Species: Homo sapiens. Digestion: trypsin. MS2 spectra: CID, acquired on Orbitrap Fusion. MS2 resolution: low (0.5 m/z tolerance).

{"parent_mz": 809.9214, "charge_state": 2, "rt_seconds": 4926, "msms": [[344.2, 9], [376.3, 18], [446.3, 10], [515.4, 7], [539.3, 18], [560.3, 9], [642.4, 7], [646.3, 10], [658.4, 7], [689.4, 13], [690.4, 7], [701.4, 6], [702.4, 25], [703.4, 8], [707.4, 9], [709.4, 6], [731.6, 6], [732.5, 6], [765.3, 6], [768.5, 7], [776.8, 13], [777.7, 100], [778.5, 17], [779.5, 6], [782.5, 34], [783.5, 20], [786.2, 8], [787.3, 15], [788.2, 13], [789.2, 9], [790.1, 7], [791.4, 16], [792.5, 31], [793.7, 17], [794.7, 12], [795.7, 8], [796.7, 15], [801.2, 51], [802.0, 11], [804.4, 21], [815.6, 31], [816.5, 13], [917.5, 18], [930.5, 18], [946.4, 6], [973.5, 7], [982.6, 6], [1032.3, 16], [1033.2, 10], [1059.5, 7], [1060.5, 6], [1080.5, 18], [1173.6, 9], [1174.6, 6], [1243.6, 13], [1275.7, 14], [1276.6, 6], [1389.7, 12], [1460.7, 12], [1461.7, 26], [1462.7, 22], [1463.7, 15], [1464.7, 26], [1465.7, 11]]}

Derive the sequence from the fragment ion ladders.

A precursor at m/z 809.9214 with charge 2+ means a neutral mass of 1617.828 Da.

y series | from C-terminus | start H2O + H+ (19.018):
y1 376.3: +357.3 = K(+229.16)
y2 539.3: +163.0 = Y
y3 702.4: +163.1 = Y
y4 815.6: +113.2 = L/I
y5 930.5: +114.9 = D
y6 1059.5: +129.0 = E
y7 1173.6: +114.1 = N
Intact peptide (MH+) less the final y ion: 445.2 = a mass that would fit D + T, or E + S, after taking off the terminal +229.16

b ions in order from the N-terminus, measured from a proton (1.007):
b2 446.3: +445.3 = a mass that would fit D + T, or E + S, after taking off the terminal +229.16
b3 560.3: +114.0 = N
b4 689.4: +129.1 = E
b5 804.4: +115.0 = D
b6 917.5: +113.1 = L/I
b7 1080.5: +163.0 = Y
b8 1243.6: +163.1 = Y
The gap from the last b ion to the whole peptide (MH+, less water) is 357.2, which corresponds to K(+229.16)

That gives <gap 445.3>NEDLYYK[+229.1629]; these steps do not settle the rest. I and L are not distinguished.

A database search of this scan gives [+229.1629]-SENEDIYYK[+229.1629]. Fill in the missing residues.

Gap 445.3 -> [+229.1629]-SE (445.238)
The peptide's calculated mass is 1617.829 Da.

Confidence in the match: 99%
Explained peaks: y(1) = 376.3, y(2) = 539.3, y(3) = 702.4, y(4) = 815.6, y(5) = 930.5, y(6) = 1059.5, y(7) = 1173.6, b(2) = 446.3, b(3) = 560.3, b(4) = 689.4, b(5) = 804.4, b(6) = 917.5, b(7) = 1080.5, b(8) = 1243.6, b(5)-NH3 = 787.3, precursor-H2O²⁺ = 801.2, b(4) isotope = 690.4, y(3) isotope = 703.4, y(4) isotope = 816.5, y(7) isotope = 1174.6